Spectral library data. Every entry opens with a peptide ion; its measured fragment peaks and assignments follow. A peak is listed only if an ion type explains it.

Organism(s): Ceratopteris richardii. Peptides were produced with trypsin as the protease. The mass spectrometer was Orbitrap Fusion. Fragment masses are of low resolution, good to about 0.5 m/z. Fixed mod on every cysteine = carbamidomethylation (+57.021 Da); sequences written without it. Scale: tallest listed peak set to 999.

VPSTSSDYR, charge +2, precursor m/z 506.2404
338.1	997	y2
385.1	425	b4
456.7	769	y8²⁺
627.1	402	y5
656.2	204	b7-H2O
674.1	999	b7
815.1	435	y7
816.2	151	y7 isotope
Chance of being right: 99%